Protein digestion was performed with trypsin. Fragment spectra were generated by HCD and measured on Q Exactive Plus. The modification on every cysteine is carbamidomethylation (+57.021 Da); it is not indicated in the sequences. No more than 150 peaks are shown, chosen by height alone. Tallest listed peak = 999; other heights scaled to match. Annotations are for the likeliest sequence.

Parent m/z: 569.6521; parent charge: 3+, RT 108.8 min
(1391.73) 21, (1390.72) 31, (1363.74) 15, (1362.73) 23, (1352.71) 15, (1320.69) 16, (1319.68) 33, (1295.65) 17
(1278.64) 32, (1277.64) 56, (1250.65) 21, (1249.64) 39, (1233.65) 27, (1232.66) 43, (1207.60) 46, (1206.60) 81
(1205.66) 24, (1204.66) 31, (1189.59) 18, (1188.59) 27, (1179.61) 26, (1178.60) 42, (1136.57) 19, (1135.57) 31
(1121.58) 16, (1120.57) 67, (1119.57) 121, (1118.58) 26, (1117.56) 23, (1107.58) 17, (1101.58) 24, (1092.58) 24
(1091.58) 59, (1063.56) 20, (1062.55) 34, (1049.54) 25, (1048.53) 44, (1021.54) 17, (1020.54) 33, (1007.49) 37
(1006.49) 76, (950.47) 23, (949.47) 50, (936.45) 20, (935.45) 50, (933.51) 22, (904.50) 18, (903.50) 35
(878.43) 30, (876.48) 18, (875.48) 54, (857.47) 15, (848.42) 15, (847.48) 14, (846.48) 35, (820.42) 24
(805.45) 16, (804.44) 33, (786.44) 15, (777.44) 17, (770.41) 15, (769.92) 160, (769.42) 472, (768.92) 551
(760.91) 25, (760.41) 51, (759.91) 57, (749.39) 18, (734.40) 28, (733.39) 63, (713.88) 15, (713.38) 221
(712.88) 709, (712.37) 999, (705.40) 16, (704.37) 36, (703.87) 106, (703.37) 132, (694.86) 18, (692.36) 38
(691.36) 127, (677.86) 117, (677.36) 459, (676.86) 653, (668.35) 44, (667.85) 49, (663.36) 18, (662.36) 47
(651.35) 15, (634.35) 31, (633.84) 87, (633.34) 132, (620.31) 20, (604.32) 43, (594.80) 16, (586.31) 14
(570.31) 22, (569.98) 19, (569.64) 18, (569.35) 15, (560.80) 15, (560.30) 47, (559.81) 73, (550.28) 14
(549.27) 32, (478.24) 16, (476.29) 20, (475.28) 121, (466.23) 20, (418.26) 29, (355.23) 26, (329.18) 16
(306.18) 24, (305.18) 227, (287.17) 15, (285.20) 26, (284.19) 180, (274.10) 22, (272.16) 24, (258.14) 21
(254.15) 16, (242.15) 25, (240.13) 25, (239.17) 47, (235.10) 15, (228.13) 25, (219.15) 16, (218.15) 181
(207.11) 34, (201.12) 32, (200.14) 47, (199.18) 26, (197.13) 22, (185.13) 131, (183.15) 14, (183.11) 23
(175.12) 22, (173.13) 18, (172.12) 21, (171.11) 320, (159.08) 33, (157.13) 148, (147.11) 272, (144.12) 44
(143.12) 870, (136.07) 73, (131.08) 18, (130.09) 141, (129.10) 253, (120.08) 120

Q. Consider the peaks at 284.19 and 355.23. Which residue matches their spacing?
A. It works out to 71.04, which fits alanine (A) (residue mass 71.04).

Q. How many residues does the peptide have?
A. 17 residues.

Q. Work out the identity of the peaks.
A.
* 147.11 = y(1)
* 218.15 = y(2)
* 305.18 = y(3)
* 418.26 = y(4)
* 475.28 = y(5)
* 604.32 = y(6)
* 691.36 = y(7)
* 804.44 = y(8)
* 875.48 = y(9)
* 559.81 = y(11)^2
* 633.34 = y(12)^2
* 1352.71 = y(13)
* 676.86 = y(13)^2
* 712.37 = y(14)^2
* 768.92 = y(15)^2
* 171.11 = b(2)
* 284.19 = b(3)
* 355.23 = b(4)
* 903.50 = b(9)
* 1232.66 = b(12)
* 129.10 = y(1)-H2O
* 130.09 = y(1)-NH3
* 200.14 = y(2)-H2O
* 201.12 = y(2)-NH3
* 287.17 = y(3)-H2O
* 586.31 = y(6)-H2O
* 857.47 = y(9)-H2O
* 1101.58 = y(11)-NH3
* 667.85 = y(13)-H2O^2
* 703.37 = y(14)-H2O^2
* 759.91 = y(15)-H2O^2
* 143.12 = a(2)
* 1204.66 = a(12)
* 569.64 = precursor^3
* 131.08 = internal AS-CO
* 157.13 = internal IA-CO
* 159.08 = internal AS
* 185.13 = internal IA
* 207.11 = internal SF-CO
* 235.10 = internal SF
* 240.13 = internal GLS-H2O
* 254.15 = internal IAS-H2O
* 258.14 = internal GLS
* 272.16 = internal IAS
* 274.10 = internal SEG
* 329.18 = internal GLSA
* 478.24 = internal SFSR
* 120.08 = Imm-F
* 144.12 = a(2) M+1
* 172.12 = b(2) M+1
* 219.15 = y(2) M+1
* 285.20 = b(3) M+1
* 306.18 = y(3) M+1
* 476.29 = y(5) M+1
* 569.98 = precursor^3 M+1
* 570.31 = precursor^3 M+2
* 633.84 = y(12)^2 M+1
* 634.35 = y(12)^2 M+2
* 668.35 = y(13)-H2O^2 M+1
* 677.36 = y(13)^2 M+1
* 677.86 = y(13)^2 M+2
* 692.36 = y(7) M+1
* 703.87 = y(14)-H2O^2 M+1
* 704.37 = y(14)-H2O^2 M+2
* 712.88 = y(14)^2 M+1
* 713.38 = y(14)^2 M+2
* 713.88 = y(14)^2 M+3
* 760.41 = y(15)-H2O^2 M+1
* 760.91 = y(15)-H2O^2 M+2
* 769.42 = y(15)^2 M+1
* 769.92 = y(15)^2 M+2
* 770.41 = y(15)^2 M+3
* 805.45 = y(8) M+1
* 876.48 = y(9) M+1
* 904.50 = b(9) M+1
* 1205.66 = a(12) M+1
* 1233.65 = b(12) M+1

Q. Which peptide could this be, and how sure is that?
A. GIIASFSRALSEGLSAK - confident

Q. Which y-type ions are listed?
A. y1, y2, y3, y4, y5, y6, y7, y8, y9, y11, y12, y13, y14 and y15.

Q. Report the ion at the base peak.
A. For m/z 712.37, the assignment is y(14)^2: the last 14 residues (ASFSRALSEGLSAK), charge 2+.

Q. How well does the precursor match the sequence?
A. The error is -1.1 ppm, given a calculated m/z of 569.6527.

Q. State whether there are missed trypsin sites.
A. The peptide has 1, after R8.